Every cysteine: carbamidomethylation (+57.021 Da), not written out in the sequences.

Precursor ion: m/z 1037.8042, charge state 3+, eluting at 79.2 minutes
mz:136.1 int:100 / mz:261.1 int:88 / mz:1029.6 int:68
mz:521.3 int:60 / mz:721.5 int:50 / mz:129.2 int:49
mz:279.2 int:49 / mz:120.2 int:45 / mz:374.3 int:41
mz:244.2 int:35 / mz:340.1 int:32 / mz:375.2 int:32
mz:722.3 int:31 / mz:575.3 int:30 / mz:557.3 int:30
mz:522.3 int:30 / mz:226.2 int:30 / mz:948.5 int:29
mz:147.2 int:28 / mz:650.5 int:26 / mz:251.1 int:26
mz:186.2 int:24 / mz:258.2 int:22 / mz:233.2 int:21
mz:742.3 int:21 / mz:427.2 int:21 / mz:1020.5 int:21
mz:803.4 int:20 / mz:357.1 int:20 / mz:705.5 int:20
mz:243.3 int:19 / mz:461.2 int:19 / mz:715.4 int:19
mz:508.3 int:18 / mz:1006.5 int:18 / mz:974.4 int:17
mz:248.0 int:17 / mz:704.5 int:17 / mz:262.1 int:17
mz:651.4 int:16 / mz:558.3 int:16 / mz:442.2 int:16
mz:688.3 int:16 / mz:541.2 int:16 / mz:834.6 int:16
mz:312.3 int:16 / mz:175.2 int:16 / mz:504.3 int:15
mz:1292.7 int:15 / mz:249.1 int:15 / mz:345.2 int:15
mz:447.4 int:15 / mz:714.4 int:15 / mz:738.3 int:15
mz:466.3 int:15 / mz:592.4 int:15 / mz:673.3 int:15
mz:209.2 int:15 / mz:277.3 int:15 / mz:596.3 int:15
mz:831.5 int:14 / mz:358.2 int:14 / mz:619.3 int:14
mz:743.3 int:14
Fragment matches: 147.2 (y1 +K), 261.1 (y2 +N), 374.3 (y3 +I), 521.3 (y4 +F), 650.5 (y5 +E), 721.5 (y6 +A), 834.6 (y7 +I), 948.5 (y8 +N), 1292.7 (y11 +SQE), 279.2 (b2 +YD), 442.2 (b3 +Y), 557.3 (b4 +D), 742.3 (b6 +GK), 541.2 (b9^2+ +PNQ), 129.2 (y1-18), 243.3 (y2-18), 244.2 (y2-17), 596.3 (b5-18), 251.1 (a2), 120.2 (Imm-F), 136.1 (Imm-Y), 722.3 (y6 13C)
Candidates, best first:
#1 YDYDGKPNQSFSAVSCSQENIAEFINK [firm]
Chemical formula: C135H199N35O48S
Monoisotopic mass: 3110.3927 Da
Mass error: -0.6 ppm
Neutral mass: 3110.391 Da

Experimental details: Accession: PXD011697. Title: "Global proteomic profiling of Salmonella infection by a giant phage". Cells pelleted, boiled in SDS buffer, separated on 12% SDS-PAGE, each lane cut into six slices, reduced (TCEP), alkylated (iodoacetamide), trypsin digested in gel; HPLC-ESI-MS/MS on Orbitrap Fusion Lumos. Conditions of this sample: organism: Salmonella enterica serovar Typhimurium; material: cells; medium: M9CA medium with glucose. Proteolysis: trypsin. Which instrument? Orbitrap Fusion Lumos. Fragments were measured at unit resolution, so match them within 0.5 m/z.